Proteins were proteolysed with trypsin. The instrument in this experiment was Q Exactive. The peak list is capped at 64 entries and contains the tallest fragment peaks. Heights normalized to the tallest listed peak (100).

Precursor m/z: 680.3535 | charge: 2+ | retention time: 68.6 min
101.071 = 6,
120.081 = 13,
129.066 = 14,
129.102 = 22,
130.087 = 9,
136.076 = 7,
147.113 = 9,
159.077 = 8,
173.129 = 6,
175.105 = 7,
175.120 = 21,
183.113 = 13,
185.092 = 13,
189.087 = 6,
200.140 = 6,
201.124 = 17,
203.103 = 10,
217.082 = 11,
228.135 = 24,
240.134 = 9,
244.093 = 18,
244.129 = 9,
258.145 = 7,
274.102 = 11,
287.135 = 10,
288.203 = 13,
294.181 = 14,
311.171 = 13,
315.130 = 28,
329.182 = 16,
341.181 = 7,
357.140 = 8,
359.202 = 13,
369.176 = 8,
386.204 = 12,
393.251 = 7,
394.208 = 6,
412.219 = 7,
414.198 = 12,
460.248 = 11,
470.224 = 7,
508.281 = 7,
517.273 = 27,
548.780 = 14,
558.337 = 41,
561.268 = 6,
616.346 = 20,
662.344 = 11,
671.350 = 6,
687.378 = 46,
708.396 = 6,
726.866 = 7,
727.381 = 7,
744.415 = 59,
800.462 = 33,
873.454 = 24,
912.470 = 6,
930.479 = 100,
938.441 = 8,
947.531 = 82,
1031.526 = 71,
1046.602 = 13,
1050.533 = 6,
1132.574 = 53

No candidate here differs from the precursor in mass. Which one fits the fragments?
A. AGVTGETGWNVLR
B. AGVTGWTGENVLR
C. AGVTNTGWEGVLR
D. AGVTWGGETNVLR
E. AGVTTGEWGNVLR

Best fit: E
Tally of matched b and y ions: 9 for A, 9 for B, 7 for C, 7 for D and 11 for E.

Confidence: 99%
Fragment annotation:
mz,ion
175.120,y1
288.203,y2
558.337,y5
744.415,y6
873.454,y7
930.479,y8
1031.526,y9
1132.574,y10
129.066,b2
228.135,b3
329.182,b4
727.381,y6-NH3
912.470,y8-H2O
311.171,b4-H2O
412.219,b5-H2O
101.071,a2
200.140,a3
671.350,precursor-H2O++
159.077,int. TG
173.129,int. VT-CO
183.113,int. VT-H2O
185.092,int. TT-H2O
201.124,int. VT
203.103,int. TT
240.134,int. GVT-H2O
258.145,int. GVT
Probable co-eluting peptide: GADAVFIAVGTPSR/2 at m/z 680.86, with b3 244.093, b4 315.130, y3 359.202, b5 414.198, y4 460.248, y5 517.273, b6 561.268, y6 616.346, y7 687.378, y8 800.462, y9 947.531, y10 1046.602